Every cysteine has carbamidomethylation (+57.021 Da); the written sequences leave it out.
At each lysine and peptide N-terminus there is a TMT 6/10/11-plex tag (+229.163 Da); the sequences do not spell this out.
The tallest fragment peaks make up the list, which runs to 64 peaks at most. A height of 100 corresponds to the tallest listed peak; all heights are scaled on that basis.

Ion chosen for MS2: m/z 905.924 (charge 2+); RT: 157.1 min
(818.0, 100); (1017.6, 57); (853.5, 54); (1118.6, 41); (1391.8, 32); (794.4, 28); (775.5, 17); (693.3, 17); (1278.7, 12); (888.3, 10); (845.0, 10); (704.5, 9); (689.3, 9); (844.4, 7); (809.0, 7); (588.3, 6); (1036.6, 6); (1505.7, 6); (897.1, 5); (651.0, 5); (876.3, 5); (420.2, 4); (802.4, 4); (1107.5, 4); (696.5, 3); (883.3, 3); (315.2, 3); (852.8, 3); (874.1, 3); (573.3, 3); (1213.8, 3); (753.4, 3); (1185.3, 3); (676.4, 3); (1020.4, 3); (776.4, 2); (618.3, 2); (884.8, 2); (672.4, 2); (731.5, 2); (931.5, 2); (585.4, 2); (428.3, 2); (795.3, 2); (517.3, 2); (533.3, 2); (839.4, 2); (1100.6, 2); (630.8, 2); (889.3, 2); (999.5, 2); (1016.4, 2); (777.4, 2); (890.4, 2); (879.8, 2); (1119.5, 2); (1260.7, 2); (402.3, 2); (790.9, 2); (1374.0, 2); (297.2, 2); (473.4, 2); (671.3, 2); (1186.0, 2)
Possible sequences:
#1 VEDMAELTCLNEAS - very strong, 99%
Share of listed intensity explained: 46%; Bonds covered: 8 of 13; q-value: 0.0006; Observed mass: 1809.833 Da; Cleavage: one end was not made by the enzyme
Peak identities:
402.3	y4-H2O
420.2	y4
533.3	y5
573.3	b3
693.3	y6
704.5	b4
775.5	b5
794.4	y7
795.3	y7+i
897.1	parent-H2O²⁺
1017.6	b7
1036.6	y9
1100.6	b8-H2O
1107.5	y10
1118.6	b8
1119.5	b8+i
1260.7	b9-H2O
1278.7	b9
1391.8	b10
1505.7	b11

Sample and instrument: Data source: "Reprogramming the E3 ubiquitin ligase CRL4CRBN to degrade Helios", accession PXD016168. Material from Homo sapiens was analysed. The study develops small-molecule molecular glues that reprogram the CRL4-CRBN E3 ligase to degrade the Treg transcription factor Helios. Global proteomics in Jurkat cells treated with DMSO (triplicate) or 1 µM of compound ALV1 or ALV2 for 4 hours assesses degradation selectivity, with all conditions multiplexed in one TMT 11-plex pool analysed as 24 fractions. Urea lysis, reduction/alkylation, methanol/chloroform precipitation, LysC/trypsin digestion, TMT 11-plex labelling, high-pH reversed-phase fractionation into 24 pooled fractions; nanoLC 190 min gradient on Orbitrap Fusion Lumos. Sample conditions: run type: fraction series; strain: Jurkat; material: cells; health: T-cell acute lymphoblastic leukemia cell line; time: 4 hours; tmt channels: vehicle (DMSO) x3, ALV1 1 µM, ALV2 1 µM; fraction: 20. enzyme=trypsin. Fragmentation by CID; spectra measured on Orbitrap Fusion Lumos. MS2 resolution: low (0.5 m/z tolerance).